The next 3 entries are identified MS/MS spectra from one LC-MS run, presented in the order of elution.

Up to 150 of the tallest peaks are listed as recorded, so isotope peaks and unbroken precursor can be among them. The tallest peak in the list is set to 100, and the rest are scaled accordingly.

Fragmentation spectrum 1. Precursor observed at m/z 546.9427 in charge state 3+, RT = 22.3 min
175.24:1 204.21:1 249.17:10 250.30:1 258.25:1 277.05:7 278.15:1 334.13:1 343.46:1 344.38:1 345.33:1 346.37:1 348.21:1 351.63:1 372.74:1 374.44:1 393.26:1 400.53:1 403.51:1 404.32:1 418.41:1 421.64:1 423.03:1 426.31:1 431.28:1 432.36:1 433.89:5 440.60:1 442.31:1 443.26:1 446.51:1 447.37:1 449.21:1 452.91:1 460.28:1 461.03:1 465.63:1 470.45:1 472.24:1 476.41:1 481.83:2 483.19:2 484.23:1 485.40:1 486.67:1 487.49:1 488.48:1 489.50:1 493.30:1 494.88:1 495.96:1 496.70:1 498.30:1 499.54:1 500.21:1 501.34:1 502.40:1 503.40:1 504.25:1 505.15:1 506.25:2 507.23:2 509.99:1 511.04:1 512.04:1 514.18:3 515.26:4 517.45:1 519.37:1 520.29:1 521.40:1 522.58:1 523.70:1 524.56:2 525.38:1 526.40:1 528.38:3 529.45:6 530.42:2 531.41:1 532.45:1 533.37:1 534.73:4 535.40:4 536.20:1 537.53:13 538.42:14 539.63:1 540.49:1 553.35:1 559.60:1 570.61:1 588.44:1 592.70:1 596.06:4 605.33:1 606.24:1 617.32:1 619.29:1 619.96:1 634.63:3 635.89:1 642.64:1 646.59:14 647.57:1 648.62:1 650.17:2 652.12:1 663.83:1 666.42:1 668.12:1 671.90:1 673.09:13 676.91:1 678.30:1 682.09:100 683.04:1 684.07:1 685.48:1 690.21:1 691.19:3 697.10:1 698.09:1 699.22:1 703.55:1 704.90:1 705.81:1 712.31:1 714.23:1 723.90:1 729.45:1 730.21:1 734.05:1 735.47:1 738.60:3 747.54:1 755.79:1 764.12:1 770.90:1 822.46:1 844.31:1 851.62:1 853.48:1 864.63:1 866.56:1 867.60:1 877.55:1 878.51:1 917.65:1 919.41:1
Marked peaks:
  682.09 y12²⁺
  646.59 y11²⁺
  673.09 y12-H2O²⁺
  249.17 a2
  277.05 b2
  596.06 y10²⁺
Ranked matches:
- YLATTQM(ox)EPVDARK 90%
Cleavages seen: 3 of 13 | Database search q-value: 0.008 | Order not fixed by the main ion series: Y1-L2, T5-K14

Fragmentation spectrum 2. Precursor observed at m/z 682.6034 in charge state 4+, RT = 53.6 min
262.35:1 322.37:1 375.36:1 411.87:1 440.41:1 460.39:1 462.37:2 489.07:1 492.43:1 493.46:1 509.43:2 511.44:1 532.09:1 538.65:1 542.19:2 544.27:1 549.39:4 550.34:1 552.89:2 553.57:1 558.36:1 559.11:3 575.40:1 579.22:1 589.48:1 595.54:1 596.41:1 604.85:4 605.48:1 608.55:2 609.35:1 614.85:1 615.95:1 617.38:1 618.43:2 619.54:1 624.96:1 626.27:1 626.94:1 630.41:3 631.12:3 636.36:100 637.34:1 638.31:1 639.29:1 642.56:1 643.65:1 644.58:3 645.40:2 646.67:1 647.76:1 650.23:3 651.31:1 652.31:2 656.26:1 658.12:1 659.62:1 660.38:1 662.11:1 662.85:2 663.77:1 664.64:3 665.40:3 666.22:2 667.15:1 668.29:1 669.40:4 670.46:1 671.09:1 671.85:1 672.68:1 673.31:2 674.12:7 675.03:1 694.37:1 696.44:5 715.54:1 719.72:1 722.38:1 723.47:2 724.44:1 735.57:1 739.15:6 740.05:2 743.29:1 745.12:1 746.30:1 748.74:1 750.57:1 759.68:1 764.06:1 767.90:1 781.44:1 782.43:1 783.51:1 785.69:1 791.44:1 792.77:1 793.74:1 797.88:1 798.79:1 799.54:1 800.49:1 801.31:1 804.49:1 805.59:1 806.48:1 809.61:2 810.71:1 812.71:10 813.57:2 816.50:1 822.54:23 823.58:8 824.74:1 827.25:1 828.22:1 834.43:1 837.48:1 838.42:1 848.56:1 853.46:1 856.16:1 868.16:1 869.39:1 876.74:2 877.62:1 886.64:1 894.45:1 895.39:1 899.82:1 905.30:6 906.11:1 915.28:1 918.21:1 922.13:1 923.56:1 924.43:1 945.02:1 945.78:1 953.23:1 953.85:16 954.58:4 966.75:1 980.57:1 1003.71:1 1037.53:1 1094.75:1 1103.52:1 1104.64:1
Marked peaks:
  636.36 y18³⁺
  822.54 b8
  953.85 y18²⁺
  812.71 y15²⁺
  823.58 b8+i
  739.15 y14²⁺
  905.30 y17²⁺
  723.47 b7
  724.44 b7+i
Ranked matches:
- KPLTAPDVPGQFNM(ox)VVAATDSGRPSR 90%
Cleavages seen: 5 of 25 | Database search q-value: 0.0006 | Order not fixed by the main ion series: K1-D7, G10-Q11, N13-R26

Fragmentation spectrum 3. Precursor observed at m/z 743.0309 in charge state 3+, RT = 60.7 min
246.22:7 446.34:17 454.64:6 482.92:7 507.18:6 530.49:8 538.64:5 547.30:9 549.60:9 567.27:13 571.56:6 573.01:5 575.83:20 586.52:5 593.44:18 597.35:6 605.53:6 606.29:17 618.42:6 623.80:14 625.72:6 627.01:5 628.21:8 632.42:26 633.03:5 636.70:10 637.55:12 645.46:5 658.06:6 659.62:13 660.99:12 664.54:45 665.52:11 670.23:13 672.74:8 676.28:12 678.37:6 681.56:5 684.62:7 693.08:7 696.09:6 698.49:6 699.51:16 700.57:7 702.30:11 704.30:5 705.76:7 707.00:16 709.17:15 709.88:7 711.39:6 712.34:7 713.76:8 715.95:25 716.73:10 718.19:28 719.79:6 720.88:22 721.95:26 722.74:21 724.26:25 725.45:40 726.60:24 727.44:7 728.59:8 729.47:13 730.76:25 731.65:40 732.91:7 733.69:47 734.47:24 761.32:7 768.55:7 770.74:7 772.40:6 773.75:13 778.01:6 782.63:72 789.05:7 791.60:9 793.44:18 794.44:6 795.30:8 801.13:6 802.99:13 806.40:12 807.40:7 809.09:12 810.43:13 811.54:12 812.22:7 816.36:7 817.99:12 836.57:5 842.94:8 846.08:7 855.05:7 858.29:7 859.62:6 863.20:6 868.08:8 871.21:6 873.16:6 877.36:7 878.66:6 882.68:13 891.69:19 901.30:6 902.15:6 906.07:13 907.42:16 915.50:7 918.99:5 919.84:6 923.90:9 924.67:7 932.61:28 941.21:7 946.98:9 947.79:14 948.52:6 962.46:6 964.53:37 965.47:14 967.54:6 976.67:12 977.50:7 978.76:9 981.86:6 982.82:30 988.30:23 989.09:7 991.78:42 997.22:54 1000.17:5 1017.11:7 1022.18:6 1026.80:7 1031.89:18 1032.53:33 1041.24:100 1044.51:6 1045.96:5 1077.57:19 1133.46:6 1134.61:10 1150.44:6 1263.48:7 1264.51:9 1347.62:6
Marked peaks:
  1041.24 b19²⁺
  782.63 b14²⁺
  997.22 y18²⁺
  664.54 y6
  991.78 b18²⁺
  964.53 y9 or b8
  718.19 b13²⁺
  932.61 y17²⁺
  632.42 y12²⁺ or b11²⁺
  575.83 y11²⁺
  891.69 b16²⁺
  1077.57 b9
  593.44 y5
  793.44 y7
  446.34 y4
  606.29 b5
  907.42 y8
  882.68 b16-H2O²⁺
  660.99 b12²⁺
  817.99 b15²⁺
  809.09 b15-H2O²⁺
  665.52 y6+i
  1134.61 b10
  547.30 y10²⁺
  868.08 y16²⁺
  246.22 y2
  794.44 y7+i
Ranked matches:
- SFEELKTELGEGNEAM(ox)SLVK 99%
Cleavages seen: 13 of 19 | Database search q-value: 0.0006 | Order not fixed by the main ion series: S1-F2, K6-L9, E11-G12, S17-L18

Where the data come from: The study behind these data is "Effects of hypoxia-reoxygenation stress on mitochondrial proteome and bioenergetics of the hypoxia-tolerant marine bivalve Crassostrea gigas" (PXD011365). The sample was sourced from Magallana gigas. Sample conditions: material: gill mitochondria. Enzyme: trypsin. MS/MS fragmentation: CID. Fragments were measured at unit resolution, so match them within 0.5 m/z.